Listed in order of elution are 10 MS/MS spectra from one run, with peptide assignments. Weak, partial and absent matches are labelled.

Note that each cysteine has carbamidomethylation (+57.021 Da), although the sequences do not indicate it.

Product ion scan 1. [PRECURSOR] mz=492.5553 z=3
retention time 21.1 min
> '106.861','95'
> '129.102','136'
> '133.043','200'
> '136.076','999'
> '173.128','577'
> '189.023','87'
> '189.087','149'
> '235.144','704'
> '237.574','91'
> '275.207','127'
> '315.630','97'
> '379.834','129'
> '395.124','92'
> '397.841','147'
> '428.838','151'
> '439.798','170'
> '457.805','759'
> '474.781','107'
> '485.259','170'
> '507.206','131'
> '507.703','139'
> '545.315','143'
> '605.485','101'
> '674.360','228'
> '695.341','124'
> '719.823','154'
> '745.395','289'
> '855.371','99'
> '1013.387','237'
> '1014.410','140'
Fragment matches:
- 275.207: y2 +KK
- 1013.387: y8
- 507.206: y8^2
- 129.102: y1-H2O
- 235.144: a2
- 133.043: C(cam) immonium
- 136.076: Y immonium
Sequence: YVSICTDSCDKK (prob. 50%)

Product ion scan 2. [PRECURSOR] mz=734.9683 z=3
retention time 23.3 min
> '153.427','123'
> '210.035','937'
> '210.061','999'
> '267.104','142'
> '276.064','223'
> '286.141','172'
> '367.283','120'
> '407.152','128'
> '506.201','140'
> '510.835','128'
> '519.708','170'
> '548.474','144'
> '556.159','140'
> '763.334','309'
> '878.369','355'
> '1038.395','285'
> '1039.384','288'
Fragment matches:
- 763.334: y7
- 878.369: y8 +D
- 1038.395: y9 +C
- 519.708: y9^2
Sequence: SKCTGVCDTGVCDGGDCVQK (prob. 60%)

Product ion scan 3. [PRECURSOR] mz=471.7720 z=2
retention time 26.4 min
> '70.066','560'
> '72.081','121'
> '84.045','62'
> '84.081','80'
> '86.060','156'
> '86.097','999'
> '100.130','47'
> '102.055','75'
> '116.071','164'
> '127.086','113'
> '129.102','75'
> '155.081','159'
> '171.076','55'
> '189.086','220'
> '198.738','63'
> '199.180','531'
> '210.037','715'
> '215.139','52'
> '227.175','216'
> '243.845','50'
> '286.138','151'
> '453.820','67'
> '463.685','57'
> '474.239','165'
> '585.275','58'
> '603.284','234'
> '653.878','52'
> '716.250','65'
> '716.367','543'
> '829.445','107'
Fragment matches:
- 474.239: y4
- 603.284: y5 +E
- 716.367: y6 +L
- 829.445: y7 +L
- 227.175: b2 +IL
- 585.275: y5-H2O
- 199.180: a2
- 84.045: E-H2O immonium
- 86.097: L/I immonium
- 102.055: E immonium
Sequence: ILLENQGR (prob. 90%)

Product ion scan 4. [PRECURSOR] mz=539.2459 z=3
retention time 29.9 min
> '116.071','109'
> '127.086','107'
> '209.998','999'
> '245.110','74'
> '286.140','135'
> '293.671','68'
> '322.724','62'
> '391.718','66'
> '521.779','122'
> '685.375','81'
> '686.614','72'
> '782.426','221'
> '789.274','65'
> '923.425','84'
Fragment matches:
- 685.375: y5
- 782.426: y6 +P
- 391.718: y6^2
Sequence: MGSDDDNVPPYHLR (prob. 60%)

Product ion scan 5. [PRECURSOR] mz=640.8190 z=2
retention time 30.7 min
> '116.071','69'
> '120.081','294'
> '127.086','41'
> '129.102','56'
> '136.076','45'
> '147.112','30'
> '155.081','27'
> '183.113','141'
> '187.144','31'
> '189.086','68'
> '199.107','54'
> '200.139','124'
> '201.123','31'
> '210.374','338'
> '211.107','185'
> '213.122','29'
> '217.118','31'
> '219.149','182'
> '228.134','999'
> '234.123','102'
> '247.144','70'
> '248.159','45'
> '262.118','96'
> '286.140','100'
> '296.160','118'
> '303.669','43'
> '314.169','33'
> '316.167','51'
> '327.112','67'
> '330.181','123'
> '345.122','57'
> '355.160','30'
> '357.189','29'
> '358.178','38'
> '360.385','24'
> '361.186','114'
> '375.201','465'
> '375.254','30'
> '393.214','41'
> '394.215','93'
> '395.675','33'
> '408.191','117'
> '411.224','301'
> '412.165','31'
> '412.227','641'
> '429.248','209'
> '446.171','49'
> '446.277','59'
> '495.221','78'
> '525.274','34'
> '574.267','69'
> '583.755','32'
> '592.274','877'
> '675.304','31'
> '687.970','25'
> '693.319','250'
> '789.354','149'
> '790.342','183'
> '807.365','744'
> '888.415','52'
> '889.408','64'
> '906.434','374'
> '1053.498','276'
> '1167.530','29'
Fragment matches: none
Sequence: unidentified

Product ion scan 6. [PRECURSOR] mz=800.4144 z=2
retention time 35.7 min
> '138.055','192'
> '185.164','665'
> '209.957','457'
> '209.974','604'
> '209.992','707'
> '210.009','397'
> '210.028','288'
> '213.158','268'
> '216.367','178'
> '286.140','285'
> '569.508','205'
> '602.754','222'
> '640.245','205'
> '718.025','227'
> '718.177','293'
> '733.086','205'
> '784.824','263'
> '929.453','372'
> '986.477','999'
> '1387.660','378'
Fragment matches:
- 929.453: y8
- 986.477: y9 +G
- 1387.660: y13
- 213.158: b2 +VI
- 185.164: a2
Sequence: VISTNVGPNVDIEDK (prob. 60%)

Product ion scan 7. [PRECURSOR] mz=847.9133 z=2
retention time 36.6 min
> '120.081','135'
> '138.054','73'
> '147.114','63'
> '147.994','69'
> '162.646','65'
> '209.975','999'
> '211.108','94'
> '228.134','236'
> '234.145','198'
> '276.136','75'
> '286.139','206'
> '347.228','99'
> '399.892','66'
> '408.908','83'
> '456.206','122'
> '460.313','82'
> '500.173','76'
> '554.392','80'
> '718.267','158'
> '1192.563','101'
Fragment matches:
- 147.114: y1 +K
- 234.145: y2 +S
- 347.228: y3 +L
- 460.313: y4 +I
- 1192.563: y10
- 228.134: b2 +IN
- 211.108: b2-NH3
- 120.081: F immonium
Sequence: INFQTNNCDQILSK (prob. 90%)

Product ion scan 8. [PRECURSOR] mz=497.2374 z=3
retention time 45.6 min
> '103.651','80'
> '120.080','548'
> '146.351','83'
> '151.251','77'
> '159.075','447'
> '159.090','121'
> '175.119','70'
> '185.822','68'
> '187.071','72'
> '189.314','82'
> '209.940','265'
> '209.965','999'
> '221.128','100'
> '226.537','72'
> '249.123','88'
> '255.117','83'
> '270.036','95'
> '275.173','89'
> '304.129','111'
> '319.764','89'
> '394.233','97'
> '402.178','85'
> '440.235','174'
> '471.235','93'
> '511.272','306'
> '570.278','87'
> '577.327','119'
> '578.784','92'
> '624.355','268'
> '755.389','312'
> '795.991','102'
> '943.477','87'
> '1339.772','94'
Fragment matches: none
Sequence: unidentified

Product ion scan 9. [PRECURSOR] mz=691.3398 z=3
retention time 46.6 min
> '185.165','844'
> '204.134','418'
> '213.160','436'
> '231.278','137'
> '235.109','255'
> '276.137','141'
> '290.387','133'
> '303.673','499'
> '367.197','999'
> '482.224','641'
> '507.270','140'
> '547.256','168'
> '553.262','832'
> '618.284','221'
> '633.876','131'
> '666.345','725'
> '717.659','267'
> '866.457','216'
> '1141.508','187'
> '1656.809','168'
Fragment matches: none
Sequence: not identified

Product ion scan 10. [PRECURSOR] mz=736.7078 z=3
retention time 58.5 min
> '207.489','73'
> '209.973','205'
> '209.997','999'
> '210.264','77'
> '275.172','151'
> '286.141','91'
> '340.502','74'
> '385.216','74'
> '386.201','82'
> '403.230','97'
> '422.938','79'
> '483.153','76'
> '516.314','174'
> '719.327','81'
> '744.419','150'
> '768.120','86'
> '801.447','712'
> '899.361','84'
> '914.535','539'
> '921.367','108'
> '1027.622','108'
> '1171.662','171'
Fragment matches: none
Sequence: no peptide assigned

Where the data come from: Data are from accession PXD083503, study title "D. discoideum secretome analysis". The sample originates from Dictyostelium discoideum. Experimental condition: material: culture supernatant (secretome); treatment: starvation; time: 6 h; medium: phosphate buffer-sorbitol with 100 µM CaCl2. Enzymatic digestion was performed using trypsin. The measurements were made on Q Exactive.